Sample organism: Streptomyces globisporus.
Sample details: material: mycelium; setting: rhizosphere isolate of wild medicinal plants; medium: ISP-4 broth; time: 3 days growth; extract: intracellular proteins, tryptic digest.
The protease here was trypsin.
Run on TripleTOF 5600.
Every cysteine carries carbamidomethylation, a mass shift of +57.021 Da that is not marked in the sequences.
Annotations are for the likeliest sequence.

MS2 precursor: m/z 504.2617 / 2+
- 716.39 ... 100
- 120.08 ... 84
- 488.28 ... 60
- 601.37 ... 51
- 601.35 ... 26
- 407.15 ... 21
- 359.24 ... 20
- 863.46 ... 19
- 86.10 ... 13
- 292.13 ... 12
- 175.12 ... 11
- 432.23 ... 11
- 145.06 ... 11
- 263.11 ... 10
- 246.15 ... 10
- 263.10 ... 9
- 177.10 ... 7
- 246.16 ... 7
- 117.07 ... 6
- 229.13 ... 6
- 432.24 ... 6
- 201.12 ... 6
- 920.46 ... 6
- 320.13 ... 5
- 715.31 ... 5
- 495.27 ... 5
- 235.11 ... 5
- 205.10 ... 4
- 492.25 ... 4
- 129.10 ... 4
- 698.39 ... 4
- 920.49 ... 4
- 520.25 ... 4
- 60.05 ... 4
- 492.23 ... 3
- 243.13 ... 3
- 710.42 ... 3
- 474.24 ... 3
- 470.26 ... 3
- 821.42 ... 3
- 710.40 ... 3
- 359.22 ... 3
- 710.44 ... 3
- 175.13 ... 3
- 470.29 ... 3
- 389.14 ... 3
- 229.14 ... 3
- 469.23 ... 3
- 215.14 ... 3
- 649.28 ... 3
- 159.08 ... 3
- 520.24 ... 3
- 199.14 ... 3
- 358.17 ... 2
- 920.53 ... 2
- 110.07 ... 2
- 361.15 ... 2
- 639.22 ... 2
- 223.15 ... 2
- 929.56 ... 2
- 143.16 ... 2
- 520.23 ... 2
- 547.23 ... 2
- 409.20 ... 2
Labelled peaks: imm(L/I) (86.10), a2 (117.07), b2 (145.06), y1 (175.12), int GF (205.10), y2-NH3 (229.13), int FD-CO (235.11), int IE (243.13), y2 (246.15), int FD (263.10), b3 (292.13), y3 (359.24), b4 (407.15), y7++ (432.23), y4-H2O (470.26), y4 (488.28), p-H2O++ (495.27), b5 (520.24), y5 (601.37), b6 (649.28), y6-H2O (698.39), y6 (716.39), y7 (863.46), y8 (920.49)
Best match: SGFDIEIAR
Certainty: 99%
Not ruled out: nothing close
Explained intensity: 62%
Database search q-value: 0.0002
Residues the ladder does not order: none